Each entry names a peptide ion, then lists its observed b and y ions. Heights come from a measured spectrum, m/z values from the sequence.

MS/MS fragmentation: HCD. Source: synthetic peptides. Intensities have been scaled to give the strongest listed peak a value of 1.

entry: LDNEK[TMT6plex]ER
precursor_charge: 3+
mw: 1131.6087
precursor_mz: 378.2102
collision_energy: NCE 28
masses: [510.270, 452.756, 175.119, 331.213, 395.735, 229.118, 304.162]
heights: [1.000, 0.670, 0.200, 0.090, 0.070, 0.040, 0.030]
ion: ["y6++", "y5++", "y1", "y3++", "y4++", "b2", "y2"]

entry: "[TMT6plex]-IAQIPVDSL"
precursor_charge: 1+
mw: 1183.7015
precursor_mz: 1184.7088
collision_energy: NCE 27
masses: [655.434, 542.350, 966.582, 530.282, 343.254, 851.555, 414.291, 1053.614, 643.366, 842.462, 752.487]
heights: [1.000, 0.400, 0.250, 0.120, 0.070, 0.070, 0.060, 0.050, 0.030, 0.020, 0.010]
ion: ["b4", "b3", "b7", "y5", "b1", "b6", "b2", "b8", "y6", "y8", "b5"]

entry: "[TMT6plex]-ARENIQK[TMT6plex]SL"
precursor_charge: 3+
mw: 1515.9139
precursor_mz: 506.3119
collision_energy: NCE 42
masses: [576.392, 350.701, 704.450, 301.207, 471.272, 219.134, 229.158, 941.537, 132.102, 293.679, 700.394, 586.351, 407.243, 813.478, 817.534, 931.577, 608.864, 649.901, 1060.620]
heights: [1.000, 0.689, 0.604, 0.448, 0.448, 0.431, 0.431, 0.328, 0.293, 0.259, 0.224, 0.207, 0.155, 0.138, 0.103, 0.069, 0.052, 0.052, 0.052]
ion: ["y3", "b4++", "y4", "b1", "b6++", "y2", "b2++", "b6", "y1", "b3++", "b4", "b3", "b5++", "b5", "y5", "y6", "y8++", "b7++", "y7"]

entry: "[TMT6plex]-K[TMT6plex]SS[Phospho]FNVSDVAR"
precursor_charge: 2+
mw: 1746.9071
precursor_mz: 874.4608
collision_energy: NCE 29
masses: [345.224, 175.119, 587.428, 907.463, 547.283, 760.395, 246.156, 646.352, 674.460, 1403.697, 787.405, 702.352, 460.251, 751.886, 841.458, 1573.803, 1161.494, 1201.638]
heights: [1.000, 0.400, 0.330, 0.310, 0.170, 0.110, 0.090, 0.090, 0.090, 0.090, 0.080, 0.070, 0.060, 0.050, 0.040, 0.040, 0.030, 0.020]
ion: ["y3", "y1", "b1", "y8", "y5", "y7", "y2", "y6", "b2", "b8", "b10++", "b8++", "y4", "b9++", "b3", "b10", "y10", "b6"]

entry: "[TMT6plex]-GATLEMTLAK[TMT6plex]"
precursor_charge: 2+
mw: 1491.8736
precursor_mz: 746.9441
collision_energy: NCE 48
masses: [459.276, 358.229, 287.192, 701.403, 376.276, 572.361, 447.313, 832.444, 560.397, 661.445, 933.491, 792.485, 921.528, 1046.575]
heights: [1.000, 0.890, 0.840, 0.640, 0.480, 0.400, 0.330, 0.170, 0.100, 0.070, 0.070, 0.040, 0.020, 0.010]
ion: ["b3", "b2", "b1", "b5", "y1", "b4", "y2", "b6", "y3", "y4", "b7", "y5", "y6", "b8"]

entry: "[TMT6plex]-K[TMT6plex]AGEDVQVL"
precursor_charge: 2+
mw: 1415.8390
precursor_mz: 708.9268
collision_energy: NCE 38
masses: [480.282, 593.845, 529.816, 959.556, 643.379, 422.768, 1058.625, 231.170, 132.102, 587.428, 1186.683, 844.529]
heights: [1.000, 0.860, 0.300, 0.120, 0.100, 0.060, 0.050, 0.040, 0.030, 0.030, 0.030, 0.010]
ion: ["b5++", "b7++", "b6++", "b5", "b8++", "b4++", "b6", "y2", "y1", "b1", "b7", "b4"]

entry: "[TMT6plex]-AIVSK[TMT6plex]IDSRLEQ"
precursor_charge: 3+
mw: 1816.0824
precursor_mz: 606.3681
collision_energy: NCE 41
masses: [632.336, 593.384, 301.207, 414.291, 479.328, 513.360, 636.900, 147.076, 758.948, 600.392, 535.871, 747.363, 702.406, 860.447, 1304.737, 652.872, 545.304, 1217.705, 1403.806]
heights: [1.000, 0.490, 0.420, 0.410, 0.240, 0.210, 0.160, 0.150, 0.110, 0.090, 0.080, 0.070, 0.050, 0.050, 0.050, 0.040, 0.030, 0.030, 0.020]
ion: ["y5", "b7++", "b1", "b2", "b5++", "b3", "b8++", "y1", "y11++", "b4", "b6++", "y6", "y10++", "y7", "y9", "y9++", "y4", "y8", "y10"]

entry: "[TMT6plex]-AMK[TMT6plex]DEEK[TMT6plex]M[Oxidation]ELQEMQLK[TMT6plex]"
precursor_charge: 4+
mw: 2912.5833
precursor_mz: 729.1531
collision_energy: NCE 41
masses: [376.276, 489.360, 452.770, 617.418, 748.459, 877.501, 898.480, 301.207, 1005.560, 517.291, 581.813, 904.533, 760.442, 507.297, 876.494, 1269.665, 432.248, 503.284, 1118.644, 1033.575, 1162.618, 679.704, 722.718, 766.398, 599.323, 627.679, 637.017, 395.257, 624.347]
heights: [1.000, 0.590, 0.410, 0.310, 0.290, 0.220, 0.210, 0.200, 0.160, 0.150, 0.130, 0.120, 0.090, 0.070, 0.070, 0.070, 0.060, 0.060, 0.060, 0.050, 0.050, 0.040, 0.040, 0.040, 0.030, 0.030, 0.030, 0.020, 0.020]
ion: ["y1", "y2", "b4++", "y3", "y4", "y5", "b9++", "b1", "y6", "b5++", "b6++", "b4", "b7++", "b7+++", "y10++", "b15++", "b2", "y6++", "y7", "b5", "b6", "b11+++", "b12+++", "b13+++", "b9+++", "y11+++", "b10+++", "b3++", "y8++"]

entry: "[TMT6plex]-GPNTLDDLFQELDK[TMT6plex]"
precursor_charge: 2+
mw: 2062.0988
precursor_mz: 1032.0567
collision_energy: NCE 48
masses: [376.276, 287.192, 942.473, 498.287, 599.335, 827.446, 491.303, 604.387, 712.419, 384.244, 733.429, 1055.557, 861.488, 1121.640]
heights: [1.000, 0.710, 0.670, 0.510, 0.350, 0.320, 0.170, 0.120, 0.090, 0.070, 0.070, 0.070, 0.030, 0.020]
ion: ["y1", "b1", "b7", "b3", "b4", "b6", "y2", "y3", "b5", "b2", "y4", "b8", "y5", "y7"]

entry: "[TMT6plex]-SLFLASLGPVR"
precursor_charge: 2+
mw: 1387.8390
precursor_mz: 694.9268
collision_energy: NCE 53
masses: [317.202, 577.355, 430.286, 175.119, 690.439, 761.476, 428.262, 371.240, 848.508, 271.176, 541.346, 628.378, 274.187, 699.415, 812.499]
heights: [1.000, 0.970, 0.830, 0.540, 0.390, 0.150, 0.080, 0.050, 0.050, 0.030, 0.030, 0.030, 0.020, 0.020, 0.010]
ion: ["b1", "b3", "b2", "y1", "b4", "b5", "y4", "y3", "b6", "y5++", "y5", "y6", "y2", "y7", "y8"]

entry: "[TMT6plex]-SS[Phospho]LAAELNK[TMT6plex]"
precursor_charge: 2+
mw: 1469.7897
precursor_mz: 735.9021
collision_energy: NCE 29
masses: [603.403, 803.482, 874.520, 987.604, 376.276, 317.202, 490.319, 668.322, 732.445, 484.201, 739.359, 868.401, 597.285, 981.486, 1095.528, 1154.602]
heights: [1.000, 0.980, 0.910, 0.870, 0.800, 0.770, 0.760, 0.750, 0.730, 0.670, 0.420, 0.310, 0.200, 0.110, 0.080, 0.060]
ion: ["y3", "y5", "y6", "y7", "y1", "b1", "y2", "b4", "y4", "b2", "b5", "b6", "b3", "b7", "b8", "y8"]

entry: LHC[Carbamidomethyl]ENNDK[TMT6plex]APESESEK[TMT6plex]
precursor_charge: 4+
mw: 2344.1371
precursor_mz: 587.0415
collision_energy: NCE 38
masses: [592.350, 376.276, 656.319, 251.150, 505.318, 620.801, 808.425, 411.181, 517.764, 721.393, 1034.520, 769.367, 296.679, 442.172, 540.224, 937.468, 654.266, 414.203, 877.404, 883.336, 384.658, 585.272, 731.911, 768.309, 812.883, 327.637, 553.282, 704.846, 253.163, 437.882]
heights: [1.000, 0.930, 0.710, 0.700, 0.510, 0.500, 0.230, 0.160, 0.140, 0.140, 0.110, 0.090, 0.070, 0.060, 0.060, 0.060, 0.050, 0.040, 0.040, 0.040, 0.030, 0.030, 0.030, 0.030, 0.030, 0.020, 0.020, 0.020, 0.010, 0.010]
ion: ["y3", "y1", "b9++", "b2", "y2", "b8++", "y5", "b3", "y7++", "y4", "y7", "b11++", "y3++", "b7++", "b4", "y6", "b5", "b8+++", "b13++", "b7", "b6++", "b13+++", "y9++", "b6", "b12++", "b5++", "y8++", "b10++", "y2++", "b9+++"]

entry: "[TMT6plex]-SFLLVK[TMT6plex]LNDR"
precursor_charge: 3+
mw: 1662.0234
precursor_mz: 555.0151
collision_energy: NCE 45
masses: [175.119, 577.355, 464.271, 690.439, 317.202, 573.886, 789.507, 517.273, 290.146, 404.189, 744.963, 973.599, 1086.683, 874.531, 543.845, 600.387, 673.922, 487.303, 1199.767, 437.769, 630.428, 687.450, 1346.836]
heights: [1.000, 0.630, 0.520, 0.430, 0.320, 0.180, 0.160, 0.110, 0.080, 0.070, 0.070, 0.070, 0.070, 0.060, 0.050, 0.040, 0.040, 0.030, 0.030, 0.020, 0.020, 0.020, 0.020]
ion: ["y1", "b3", "b2", "b4", "b1", "b6++", "b5", "y4", "y2", "y3", "b9++", "y6", "y7", "y5", "y7++", "y8++", "y9++", "y6++", "y8", "y5++", "b7++", "b8++", "y9"]